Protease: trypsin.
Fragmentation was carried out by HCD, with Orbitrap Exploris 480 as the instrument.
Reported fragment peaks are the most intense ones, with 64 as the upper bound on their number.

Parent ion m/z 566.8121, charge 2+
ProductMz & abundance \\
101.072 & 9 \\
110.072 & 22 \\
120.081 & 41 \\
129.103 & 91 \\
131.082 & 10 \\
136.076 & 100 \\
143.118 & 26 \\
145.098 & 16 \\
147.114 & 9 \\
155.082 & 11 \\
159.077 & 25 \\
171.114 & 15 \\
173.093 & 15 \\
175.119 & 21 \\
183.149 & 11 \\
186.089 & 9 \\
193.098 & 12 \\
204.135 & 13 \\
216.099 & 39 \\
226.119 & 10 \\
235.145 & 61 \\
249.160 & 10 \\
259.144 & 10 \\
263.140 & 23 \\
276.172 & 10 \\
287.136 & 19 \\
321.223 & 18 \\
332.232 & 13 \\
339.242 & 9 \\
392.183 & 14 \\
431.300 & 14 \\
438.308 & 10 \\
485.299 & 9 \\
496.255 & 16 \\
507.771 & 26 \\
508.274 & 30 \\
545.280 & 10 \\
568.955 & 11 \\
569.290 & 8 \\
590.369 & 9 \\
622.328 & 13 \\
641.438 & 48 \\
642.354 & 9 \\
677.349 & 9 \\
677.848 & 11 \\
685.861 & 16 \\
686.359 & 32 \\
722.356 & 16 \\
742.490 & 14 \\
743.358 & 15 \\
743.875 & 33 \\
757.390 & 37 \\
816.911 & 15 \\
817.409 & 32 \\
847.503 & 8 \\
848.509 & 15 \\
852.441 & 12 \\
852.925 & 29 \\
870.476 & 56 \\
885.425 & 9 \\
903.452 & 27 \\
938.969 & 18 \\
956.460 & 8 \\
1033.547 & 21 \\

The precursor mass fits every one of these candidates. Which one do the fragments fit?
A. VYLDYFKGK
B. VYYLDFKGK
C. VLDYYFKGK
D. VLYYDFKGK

A; VYLDYFKGK. For the b and y ions, the match counts are 8 for A, 6 for B, 5 for C and 5 for D.

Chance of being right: 0.99
Interpreted peaks:
  120.08 imm F
  129.10 y1-H2O
  136.08 imm Y
  147.11 y1
  204.14 y2
  235.15 a2
  263.14 b2
  332.23 y3
  392.18 internal YLD
  508.27 y8-H2O^2+
  642.35 y5
  757.39 y6
  870.48 y7
  1033.55 y8
Probable co-eluting peptide: GYKFPEYATPIKVGK, charge 3, m/z 566.65; its peaks: y4 431.30, b4 496.26, y6 641.44, b6 722.36, y7 742.49, b8 956.46